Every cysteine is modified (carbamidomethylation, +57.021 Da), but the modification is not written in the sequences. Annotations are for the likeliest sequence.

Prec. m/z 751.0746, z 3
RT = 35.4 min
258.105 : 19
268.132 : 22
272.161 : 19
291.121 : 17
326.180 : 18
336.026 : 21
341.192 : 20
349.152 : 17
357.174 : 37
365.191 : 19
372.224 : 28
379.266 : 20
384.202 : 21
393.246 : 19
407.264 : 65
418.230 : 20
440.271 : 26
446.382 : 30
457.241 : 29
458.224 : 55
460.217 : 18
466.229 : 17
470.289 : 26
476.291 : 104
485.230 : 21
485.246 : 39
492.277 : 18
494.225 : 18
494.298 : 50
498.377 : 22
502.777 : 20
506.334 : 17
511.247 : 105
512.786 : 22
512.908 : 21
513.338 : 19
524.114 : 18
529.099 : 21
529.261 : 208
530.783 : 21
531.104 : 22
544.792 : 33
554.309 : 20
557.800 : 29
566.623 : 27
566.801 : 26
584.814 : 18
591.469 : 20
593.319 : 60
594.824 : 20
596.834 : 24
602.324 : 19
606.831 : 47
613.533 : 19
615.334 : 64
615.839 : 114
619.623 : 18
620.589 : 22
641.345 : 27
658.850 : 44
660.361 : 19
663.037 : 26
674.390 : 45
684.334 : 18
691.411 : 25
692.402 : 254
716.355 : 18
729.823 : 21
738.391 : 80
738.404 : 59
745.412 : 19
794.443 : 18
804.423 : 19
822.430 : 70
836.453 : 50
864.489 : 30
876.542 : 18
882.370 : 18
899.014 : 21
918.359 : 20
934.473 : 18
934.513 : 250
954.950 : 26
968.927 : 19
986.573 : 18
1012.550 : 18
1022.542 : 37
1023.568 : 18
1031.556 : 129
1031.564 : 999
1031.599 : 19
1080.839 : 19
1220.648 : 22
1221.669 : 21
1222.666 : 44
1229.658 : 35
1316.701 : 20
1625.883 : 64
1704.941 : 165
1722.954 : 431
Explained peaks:
554.309 y(5)
641.345 y(6)
738.391 y(7)
934.513 y(9)
1031.564 y(10)
566.801 y(11)²⁺
1229.658 y(12)
615.334 y(12)²⁺
1316.701 y(13)
658.850 y(13)²⁺
1625.883 y(16)
1722.954 y(17)
357.174 b(3)
458.224 b(4)
529.261 b(5)
822.430 b(8)
1022.542 b(10)
1220.648 b(12)
326.180 y(3)-NH3
557.800 y(11)-H2O²⁺
606.831 y(12)-NH3²⁺
1704.941 y(17)-H2O
511.247 b(5)-H2O
804.423 b(8)-H2O
794.443 a(8)
745.412 precursor-NH3³⁺
407.264 internal PPVI
492.277 internal PTPPV
494.298 internal PPVIS
Top hit: VEQTAPPVISPTPPVPSNPPAR - 99%
Chemical formula: C101H163N27O31 | Monoisotopic mass: 2250.2008 Da | Error: +0.5 ppm | Explained intensity: 58% | Source protein: TonB1 protein (tonB1, A0A0H3C912) | Protein positions: 122-143 | Stretches of unproven order: V1-Q3, P7-V8, P14-V15, N18-R22

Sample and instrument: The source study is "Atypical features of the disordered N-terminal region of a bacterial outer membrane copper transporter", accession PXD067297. The sample was taken from Caulobacter vibrioides NA1000. Experimental condition: strain: NA1000; medium: PYE. Protein cleavage by trypsin. Spectrometer: timsTOF Pro.